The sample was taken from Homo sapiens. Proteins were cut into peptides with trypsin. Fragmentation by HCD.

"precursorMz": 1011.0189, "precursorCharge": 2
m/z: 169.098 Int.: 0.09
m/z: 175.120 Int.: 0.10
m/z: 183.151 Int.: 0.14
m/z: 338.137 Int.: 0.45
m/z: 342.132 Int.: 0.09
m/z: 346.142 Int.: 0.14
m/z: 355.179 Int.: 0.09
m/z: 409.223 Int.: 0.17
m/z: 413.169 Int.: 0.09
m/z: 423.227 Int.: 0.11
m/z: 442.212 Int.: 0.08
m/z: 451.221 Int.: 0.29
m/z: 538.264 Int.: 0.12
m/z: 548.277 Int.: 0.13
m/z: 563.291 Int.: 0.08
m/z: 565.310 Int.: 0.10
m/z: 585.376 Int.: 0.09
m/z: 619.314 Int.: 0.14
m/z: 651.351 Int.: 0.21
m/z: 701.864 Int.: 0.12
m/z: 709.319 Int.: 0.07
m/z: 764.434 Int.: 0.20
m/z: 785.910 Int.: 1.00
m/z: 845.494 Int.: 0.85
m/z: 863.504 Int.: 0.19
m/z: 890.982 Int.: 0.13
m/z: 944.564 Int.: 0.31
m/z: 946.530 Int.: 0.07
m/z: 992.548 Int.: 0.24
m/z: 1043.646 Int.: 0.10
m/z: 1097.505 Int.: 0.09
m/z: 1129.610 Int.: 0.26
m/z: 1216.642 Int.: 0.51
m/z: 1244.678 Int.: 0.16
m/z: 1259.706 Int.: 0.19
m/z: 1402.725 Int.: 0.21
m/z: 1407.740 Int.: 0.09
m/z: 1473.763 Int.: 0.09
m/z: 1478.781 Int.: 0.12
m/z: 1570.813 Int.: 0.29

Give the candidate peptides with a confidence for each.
{"[-17.0265]-QEPLPAWSHEVILESFR": "99%"}

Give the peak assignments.
175.12	y(1)
409.22	y(3)
538.26	y(4)
651.35	y(5)
764.43	y(6)
863.50	y(7)
992.55	y(8)
1129.61	y(9)
565.31	y(9)^2+
1216.64	y(10)
1402.73	y(11)
701.86	y(11)^2+
1473.76	y(12)
1570.81	y(13)
785.91	y(13)^2+
890.98	y(15)^2+
338.14	b(3)
451.22	b(4)
548.28	b(5)
619.31	b(6)
845.49	y(7)-18
423.23	a(4)
169.10	internal PA
355.18	internal PAW
442.21	internal PAWS